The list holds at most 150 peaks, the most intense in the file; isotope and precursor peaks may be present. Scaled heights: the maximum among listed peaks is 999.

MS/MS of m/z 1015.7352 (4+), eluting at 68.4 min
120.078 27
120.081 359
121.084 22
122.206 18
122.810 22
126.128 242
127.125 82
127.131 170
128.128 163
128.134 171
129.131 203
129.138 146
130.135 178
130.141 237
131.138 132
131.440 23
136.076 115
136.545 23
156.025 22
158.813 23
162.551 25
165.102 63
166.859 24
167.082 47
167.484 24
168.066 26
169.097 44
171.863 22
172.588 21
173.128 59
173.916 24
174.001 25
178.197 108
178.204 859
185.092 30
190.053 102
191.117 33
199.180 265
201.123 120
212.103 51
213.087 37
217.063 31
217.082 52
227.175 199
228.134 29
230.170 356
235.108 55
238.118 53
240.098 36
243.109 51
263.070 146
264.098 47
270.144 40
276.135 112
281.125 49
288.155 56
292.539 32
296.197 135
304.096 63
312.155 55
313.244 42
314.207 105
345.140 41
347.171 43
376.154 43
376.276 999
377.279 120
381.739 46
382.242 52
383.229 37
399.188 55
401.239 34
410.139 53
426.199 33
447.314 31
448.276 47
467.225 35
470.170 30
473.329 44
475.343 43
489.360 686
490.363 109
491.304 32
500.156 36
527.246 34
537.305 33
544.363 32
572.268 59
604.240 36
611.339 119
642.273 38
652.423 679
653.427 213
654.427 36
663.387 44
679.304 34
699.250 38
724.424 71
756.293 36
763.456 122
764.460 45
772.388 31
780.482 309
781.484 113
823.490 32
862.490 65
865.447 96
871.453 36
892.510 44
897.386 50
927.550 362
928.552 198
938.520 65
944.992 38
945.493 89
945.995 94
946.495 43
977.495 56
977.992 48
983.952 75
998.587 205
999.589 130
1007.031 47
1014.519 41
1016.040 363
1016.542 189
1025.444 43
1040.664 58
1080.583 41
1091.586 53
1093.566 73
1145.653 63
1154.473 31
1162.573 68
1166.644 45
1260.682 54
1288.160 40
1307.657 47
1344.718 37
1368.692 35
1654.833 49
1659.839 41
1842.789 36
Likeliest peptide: LISLSEQNLVDC[+57.0215]SHAQGNQGC[+57.0215]NGGLM[+15.9949]DFAFQYIK[+229.1629] [fairly high]
Mods: carbamidomethylation on C12, carbamidomethylation on C21, oxidation on M26 and a TMT 6/10/11-plex tag on K34
Bonds covered: 10 of 33
Source protein: Procathepsin L (Ctsl, P06797)
Protein positions: 158-191
Taxon: Mus musculus
Stretches of unproven order: L4-M26
Explained peaks: 376.28 is y1; 489.36 is y2; 652.42 is y3; 780.48 is y4; 927.55 is y5; 998.59 is y6; 1145.65 is y7; 1260.68 is y8; 227.18 is b2; 314.21 is b3; 763.46 is y4-NH3; 296.20 is b3-H2O; 199.18 is a2; 173.13 is internal IS-CO; 201.12 is internal IS; 217.08 is internal SE; 228.13 is internal NL; 243.11 is internal QN; 263.07 is internal M[+15.9949]D; 270.14 is internal SLS-H2O; 276.14 is internal FQ; 288.16 is internal SLS; 345.14 is internal SEQ; 347.17 is internal AFQ; 376.15 is internal LM[+15.9949]D; 401.24 is internal ISLS; 410.14 is internal M[+15.9949]DF; 500.16 is internal DC[+57.0215]SH; 120.08 is imm(F); 136.08 is imm(Y); 230.17 is intact tag; 126.13 is reporter; 127.13 is reporter; 127.13 is reporter; 128.13 is reporter; 128.13 is reporter; 129.13 is reporter; 129.14 is reporter; 130.14 is reporter; 130.14 is reporter; 131.14 is reporter; 121.08 is imm(F) iso1; 377.28 is y1 iso1; 490.36 is y2 iso1; 653.43 is y3 iso1; 654.43 is y3 iso2; 764.46 is y4-NH3 iso1; 781.48 is y4 iso1; 928.55 is y5 iso1; 999.59 is y6 iso1

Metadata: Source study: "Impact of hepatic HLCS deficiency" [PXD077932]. Species of origin: Mus musculus. Cleaved with trypsin. MS/MS on Orbitrap Fusion Lumos, fragmentation by HCD.